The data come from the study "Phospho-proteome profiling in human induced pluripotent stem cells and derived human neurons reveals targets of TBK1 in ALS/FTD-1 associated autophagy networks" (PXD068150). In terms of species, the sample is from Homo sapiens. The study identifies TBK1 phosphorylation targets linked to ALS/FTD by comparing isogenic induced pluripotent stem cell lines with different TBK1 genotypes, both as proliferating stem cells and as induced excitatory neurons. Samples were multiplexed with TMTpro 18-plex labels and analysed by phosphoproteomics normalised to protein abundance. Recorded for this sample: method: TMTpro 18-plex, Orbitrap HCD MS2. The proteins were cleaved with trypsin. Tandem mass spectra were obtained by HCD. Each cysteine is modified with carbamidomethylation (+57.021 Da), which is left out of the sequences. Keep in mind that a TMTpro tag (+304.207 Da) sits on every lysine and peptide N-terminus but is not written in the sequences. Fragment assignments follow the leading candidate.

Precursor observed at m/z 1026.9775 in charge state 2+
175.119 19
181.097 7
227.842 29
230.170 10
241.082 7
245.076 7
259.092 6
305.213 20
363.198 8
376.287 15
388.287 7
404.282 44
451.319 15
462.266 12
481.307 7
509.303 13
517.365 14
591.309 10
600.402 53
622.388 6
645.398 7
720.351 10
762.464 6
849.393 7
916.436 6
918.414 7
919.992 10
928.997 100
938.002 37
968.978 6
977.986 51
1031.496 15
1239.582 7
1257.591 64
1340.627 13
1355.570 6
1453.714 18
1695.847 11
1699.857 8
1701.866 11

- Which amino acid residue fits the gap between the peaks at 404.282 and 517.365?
  Observed 113.083, residue mass 113.084, matched to leucine or isoleucine (L/I).

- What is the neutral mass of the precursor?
  The calculation (m/z − 1.00728) × 2 returns 2051.940 Da.

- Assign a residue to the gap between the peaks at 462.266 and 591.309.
  They sit 129.043 apart, and that matches glutamate (E) (residue mass 129.043).

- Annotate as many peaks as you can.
  175.119  y1+ +R
363.198  y3+ +ST
462.266  y4+ +V
591.309  y5+ +E
720.351  y6+ +E
849.393  y7+ +E
1355.570  y11+
404.282  b1+ +V
517.365  b2+ +L
918.414  y8-H3PO4+
1031.496  y9-H3PO4+
1257.591  y11-H3PO4+
600.402  b3-H3PO4+
376.287  a1+
977.986  parent-H3PO4++
241.082  internal EE-H2O
259.092  internal EE
305.213  whole tag

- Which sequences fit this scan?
  - VLT(ph)PELS(ph)EEEVSTR, probability 99%

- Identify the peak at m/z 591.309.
  Ion y5+ is the peak at m/z 591.309: the last 5 residues (EVSTR), charge 1+.

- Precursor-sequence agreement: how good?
  Calculation gives m/z 1026.9768, hence an error of +0.7 ppm.